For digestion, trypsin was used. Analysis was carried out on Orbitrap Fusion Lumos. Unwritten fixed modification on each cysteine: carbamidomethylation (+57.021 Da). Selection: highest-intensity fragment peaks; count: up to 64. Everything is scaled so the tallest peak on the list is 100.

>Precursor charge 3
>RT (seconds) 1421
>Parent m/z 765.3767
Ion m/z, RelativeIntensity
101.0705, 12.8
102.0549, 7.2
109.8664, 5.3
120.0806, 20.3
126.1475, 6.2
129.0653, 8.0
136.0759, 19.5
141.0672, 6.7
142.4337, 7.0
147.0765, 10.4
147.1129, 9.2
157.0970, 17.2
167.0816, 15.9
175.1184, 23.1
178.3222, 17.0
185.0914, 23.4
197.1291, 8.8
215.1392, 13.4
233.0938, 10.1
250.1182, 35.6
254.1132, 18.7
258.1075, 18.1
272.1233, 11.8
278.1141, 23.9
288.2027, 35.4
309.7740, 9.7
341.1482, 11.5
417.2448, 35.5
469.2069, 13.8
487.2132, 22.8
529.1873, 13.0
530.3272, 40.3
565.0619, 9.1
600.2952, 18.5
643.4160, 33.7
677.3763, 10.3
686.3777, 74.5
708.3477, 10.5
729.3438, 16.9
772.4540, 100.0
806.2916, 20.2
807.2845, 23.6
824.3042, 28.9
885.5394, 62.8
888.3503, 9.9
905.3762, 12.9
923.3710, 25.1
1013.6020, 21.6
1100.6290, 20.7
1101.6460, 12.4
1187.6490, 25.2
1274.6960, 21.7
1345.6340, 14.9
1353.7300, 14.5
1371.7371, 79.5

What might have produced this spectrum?
  NYDGESSAVPSSSQIEILELR - 99%

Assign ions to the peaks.
Q immonium = 101.0705; E immonium = 102.0549; Y immonium = 136.0759; internal PS-CO = 157.0970; internal PS-H2O = 167.0816; y1 = 175.1184; internal PS = 185.0914; internal VP = 197.1291; a2 = 250.1182; internal PSS-H2O = 254.1132; internal PSS = 272.1233; b2 = 278.1141; y2 = 288.2027; y3 = 417.2448; internal PSSSQ = 487.2132; y4 = 530.3272; internal PSSSQI = 600.2952; y5 = 643.4160; y12-H2O²⁺ = 677.3763; y12²⁺ = 686.3777; y6 = 772.4540; b8-H2O = 806.2916; b8-NH3 = 807.2845; b8 = 824.3042; y7 = 885.5394; b9 = 923.3710; y8 = 1013.6020; y9 = 1100.6290; y10 = 1187.6490; y11 = 1274.6960; y12-H2O = 1353.7300; y12 = 1371.7371

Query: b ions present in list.
b2, b8 and b9.

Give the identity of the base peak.
m/z 772.4540 is y6: the last 6 residues (EILELR), charge 1+.

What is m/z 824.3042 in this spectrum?
m/z: 824.3042 | Ion: b8 | Description: the first 8 residues (NYDGESSA), charge 1+

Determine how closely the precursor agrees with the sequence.
The m/z should be 765.3764 in theory, so the error is +0.4 ppm.